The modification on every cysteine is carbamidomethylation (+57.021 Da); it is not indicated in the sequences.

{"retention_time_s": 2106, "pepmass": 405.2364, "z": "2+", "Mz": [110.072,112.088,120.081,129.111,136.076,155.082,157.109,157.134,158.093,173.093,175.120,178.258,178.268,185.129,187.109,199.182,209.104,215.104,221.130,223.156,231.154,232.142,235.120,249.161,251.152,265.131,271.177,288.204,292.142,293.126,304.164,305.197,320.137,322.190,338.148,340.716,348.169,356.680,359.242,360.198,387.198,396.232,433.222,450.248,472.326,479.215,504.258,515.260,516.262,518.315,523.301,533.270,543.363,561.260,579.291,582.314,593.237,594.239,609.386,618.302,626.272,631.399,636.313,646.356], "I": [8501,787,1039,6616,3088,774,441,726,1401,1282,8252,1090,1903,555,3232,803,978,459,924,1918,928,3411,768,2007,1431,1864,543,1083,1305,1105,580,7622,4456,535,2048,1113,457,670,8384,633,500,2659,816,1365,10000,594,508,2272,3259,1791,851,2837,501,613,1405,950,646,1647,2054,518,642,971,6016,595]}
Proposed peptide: EAHIAIR
Reliability: 0.50
Runners-up: EAHLALR 0.50
Leucine and isoleucine cannot be told apart here.
Measured neutral mass: 808.458 Da
Peaks accounted for, taking the likeliest candidate:
472.33  y4
110.07  imm(H)
359.24  y3
175.12  y1
305.20  y5++
320.14  b3-H2O
396.23  precursor-H2O++
609.39  y5
338.15  b3
223.16  HI-CO internal
251.15  HI internal
158.09  y1-NH3
173.09  a2
340.72  y6++
288.20  y2
209.10  AH internal
433.22  b4-H2O
112.09  imm(R-NH3)
157.13  IA-CO internal
185.13  IA internal
271.18  y2-NH3
322.19  AHI internal
504.26  b5-H2O
157.11  y1-H2O

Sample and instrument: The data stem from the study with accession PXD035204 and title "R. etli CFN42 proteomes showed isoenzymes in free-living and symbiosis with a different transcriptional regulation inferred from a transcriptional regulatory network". In terms of species, the sample is from Rhizobium etli CFN 42. Conditions of this sample: strain: CFN42; material: bacteroids from root nodules; setting: symbiosis with Phaseolus vulgaris; time: 18 days post-inoculation. Digestion was done with trypsin. Recorded with HCD fragmentation (instrument: LTQ).